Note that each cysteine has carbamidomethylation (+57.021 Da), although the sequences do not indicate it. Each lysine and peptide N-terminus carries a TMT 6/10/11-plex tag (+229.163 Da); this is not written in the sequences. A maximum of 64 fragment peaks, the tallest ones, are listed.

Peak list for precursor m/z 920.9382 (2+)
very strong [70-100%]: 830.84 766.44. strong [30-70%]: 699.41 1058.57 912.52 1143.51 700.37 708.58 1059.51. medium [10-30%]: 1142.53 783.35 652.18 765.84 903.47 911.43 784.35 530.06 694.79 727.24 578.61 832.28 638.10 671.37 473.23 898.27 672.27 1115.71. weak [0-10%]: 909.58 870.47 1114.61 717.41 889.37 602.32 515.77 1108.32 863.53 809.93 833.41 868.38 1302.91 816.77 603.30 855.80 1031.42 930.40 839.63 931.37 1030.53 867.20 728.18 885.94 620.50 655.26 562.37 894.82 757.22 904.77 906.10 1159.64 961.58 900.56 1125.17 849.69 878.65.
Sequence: FQGHPDFPFLDEY - 99%
PTMs: only the fixed ones; Calculated monoisotopic mass: 1839.8671 Da; Precursor neutral mass: 1839.862 Da
Peak assignments:
562.37  b3
671.37  a4
699.41  b4
708.58  b10(2+)
783.35  y6
911.43  b6
930.40  y7
1030.53  a7
1058.57  b7
1059.51  b7 iso1
1142.53  y9

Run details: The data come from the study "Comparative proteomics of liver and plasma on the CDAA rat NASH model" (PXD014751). Source species: Rattus norvegicus. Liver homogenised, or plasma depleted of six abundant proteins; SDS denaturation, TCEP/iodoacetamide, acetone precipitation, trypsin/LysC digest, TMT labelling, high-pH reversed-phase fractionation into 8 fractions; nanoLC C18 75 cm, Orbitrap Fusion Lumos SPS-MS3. Digestion protease: trypsin. Instrument = Orbitrap Fusion Lumos; fragmentation = CID. Fragments were measured at unit resolution, so match them within 0.5 m/z.